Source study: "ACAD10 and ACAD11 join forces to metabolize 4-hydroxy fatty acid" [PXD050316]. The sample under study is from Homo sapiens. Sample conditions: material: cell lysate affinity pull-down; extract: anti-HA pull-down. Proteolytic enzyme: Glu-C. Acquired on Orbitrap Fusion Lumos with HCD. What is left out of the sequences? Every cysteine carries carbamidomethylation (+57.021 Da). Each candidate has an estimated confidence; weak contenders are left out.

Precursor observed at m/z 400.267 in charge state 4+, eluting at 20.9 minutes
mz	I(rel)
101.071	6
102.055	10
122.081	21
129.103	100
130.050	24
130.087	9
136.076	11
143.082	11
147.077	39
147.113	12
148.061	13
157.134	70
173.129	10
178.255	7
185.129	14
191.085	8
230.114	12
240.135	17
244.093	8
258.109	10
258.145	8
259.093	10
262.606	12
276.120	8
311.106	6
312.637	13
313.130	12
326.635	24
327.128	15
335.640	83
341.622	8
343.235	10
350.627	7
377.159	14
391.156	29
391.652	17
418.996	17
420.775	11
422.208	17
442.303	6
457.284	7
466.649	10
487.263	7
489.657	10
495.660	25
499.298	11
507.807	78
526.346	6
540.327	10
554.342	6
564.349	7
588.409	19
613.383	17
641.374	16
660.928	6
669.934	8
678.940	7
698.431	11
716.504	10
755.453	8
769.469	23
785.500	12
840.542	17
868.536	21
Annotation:
147.113	y(1)
588.409	y(5)
716.504	y(6)
466.649	y(13)^3+
495.660	y(14)^3+
258.145	b(3)
669.934	b(13)^2+
129.103	y(1)-H2O
130.087	y(1)-NH3
240.135	b(3)-H2O
660.928	b(13)-H2O^2+
173.129	a(2)
ID: LSGIRAGVKKSIKLK (90%)
Modifications: none; Elemental formula: C72H136N22O18; Explained intensity: 22%; Cleavages seen: 7 of 14; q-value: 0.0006; Observed mass: 1597.039 Da